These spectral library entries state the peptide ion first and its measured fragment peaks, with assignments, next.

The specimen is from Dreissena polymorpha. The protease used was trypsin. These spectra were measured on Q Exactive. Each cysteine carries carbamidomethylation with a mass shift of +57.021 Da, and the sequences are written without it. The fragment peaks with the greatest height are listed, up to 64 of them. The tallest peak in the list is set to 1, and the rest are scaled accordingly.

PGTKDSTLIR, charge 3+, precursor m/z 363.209
84.045 0.36
84.081 0.87 <imm. K-NH3>
86.097 0.64 <imm. L/I>
88.039 0.04 <imm. D>
101.071 0.20
101.108 0.04 <imm. K>
102.055 0.09
110.072 0.28
112.086 0.08 <imm. R-NH3>
116.070 0.06
120.080 0.04
127.087 0.08 <a_2>
129.066 0.03
129.102 1.00
130.086 0.04
131.080 0.06
147.112 0.09
149.023 0.46
155.081 0.07 <b_2>
158.093 0.18 <y_1-NH3>
169.132 0.03
171.148 0.03
175.119 0.75 <y_1>
183.113 0.04
183.149 0.03
187.143 0.04
199.179 0.03
211.143 0.03
215.138 0.04
226.118 0.09
242.155 0.07
244.129 0.12
246.155 0.06
250.128 0.06 <b_5^2>
250.153 0.07
251.047 0.14
253.616 0.06
257.160 0.11
274.186 0.16
288.203 0.27 <y_2>
299.207 0.04
308.163 0.03
334.151 0.03
335.145 0.08
354.666 0.03
359.154 0.04
373.255 0.32
373.711 0.07
401.288 0.24 <y_3>
402.194 0.03
406.204 0.04
416.748 0.07 <y_7^2>
484.287 0.23
485.296 0.04
488.196 0.14
495.778 0.08 <y_9^2>
499.300 0.34
501.313 0.17
502.331 0.10 <y_4>
519.288 0.03
589.363 0.18 <y_5>
597.404 0.18
633.332 0.04
704.395 0.25 <y_6>
How sure: confident

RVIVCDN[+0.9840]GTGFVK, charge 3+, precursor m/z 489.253
102.055 0.08
110.071 0.14
112.087 0.04 <imm. R-NH3>
116.016 0.17
120.081 0.88 <b_2-NH3^2>
127.086 0.04
129.066 0.09
129.102 0.41 <y_1-H2O>
130.086 0.22 <y_1-NH3>
133.043 0.62 <imm. C(cam)>
136.076 0.53
147.076 0.13
147.113 0.35 <y_1>
157.108 0.07
169.133 0.03
173.128 0.12
175.072 0.04
175.119 0.25
185.055 0.10
185.165 0.06
197.128 0.04 <y_3^2>
205.097 0.09 <int GF>
207.111 0.06
215.140 0.04
227.102 0.03
228.180 0.10 <a_2>
230.058 0.08
234.145 0.08
246.182 0.15 <y_2>
249.159 0.20
256.177 0.18 <b_2>
260.196 0.04
276.063 0.10 <int CD>
306.144 0.08 <int TGF>
341.265 0.34 <a_3>
350.137 0.06
353.678 0.04 <y_7-NH3^2>
368.276 0.04
369.260 1.00 <b_3>
393.249 0.07 <y_3>
418.994 0.11
432.186 0.03
440.333 0.58 <a_4>
443.175 0.09
450.268 0.15 <y_4>
468.329 0.96 <b_4>
484.324 0.04
485.353 0.12
537.356 0.15
551.319 0.12 <y_5>
600.364 0.07 <a_5>
608.340 0.30 <y_6>
609.334 0.10
628.360 0.10 <b_5>
655.316 0.11 <y_12^2>
656.311 0.04
702.365 0.19
706.347 0.13 <y_7-NH3>
723.364 0.28 <y_7>
743.385 0.12 <b_6>
802.370 0.04
803.378 0.04
820.386 0.08 <y_8-H2O>
838.391 0.19 <y_8>
How sure: confident

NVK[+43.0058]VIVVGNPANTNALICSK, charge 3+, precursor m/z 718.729
158.092 0.17
159.091 0.40
169.097 0.30 <int PA>
171.113 0.25
172.072 0.16 <int GN>
175.119 0.49
185.165 0.16
186.124 0.49 <a_2>
197.129 0.33
199.180 0.25
211.144 0.15
214.119 0.32 <b_2>
214.155 0.18
214.334 0.14
215.139 0.20
216.097 0.21 <int NT>
234.145 0.22 <y_2>
242.149 0.20
256.165 0.43 <int VVG>
269.124 0.18 <int GNP>
275.170 0.18
283.140 0.31 <int NPA>
288.202 0.22
299.170 0.21 <int NAL>
368.195 0.33 <b_3-NH3>
385.221 0.75 <b_3>
387.272 0.22
394.177 1.00 <y_3>
395.174 0.17
461.237 0.31
484.289 0.47 <b_4>
500.355 0.27
507.262 0.54 <y_4>
549.263 0.18
560.285 0.17
580.343 0.19 <b_5-NH3>
594.817 0.13
597.373 0.39 <b_5>
598.369 0.16
620.344 0.30 <y_5>
637.420 0.46
687.821 0.35
691.382 0.29 <y_6>
696.445 0.40 <b_6>
744.355 0.18
750.500 0.16
805.423 0.35 <y_7>
818.418 0.15
876.447 0.17
880.416 0.17
888.446 0.32
906.483 0.32 <y_8>
907.455 0.16
938.578 0.27
1002.514 0.20 <y_9-H2O>
1003.494 0.24 <y_9-NH3>
1020.514 0.77 <y_9>
1067.619 0.41
1091.544 0.19 <y_10>
1098.501 0.38
1171.584 0.16 <y_11-NH3>
1172.598 0.18
1188.607 0.37 <y_11>
1269.636 0.20
How sure: fairly confident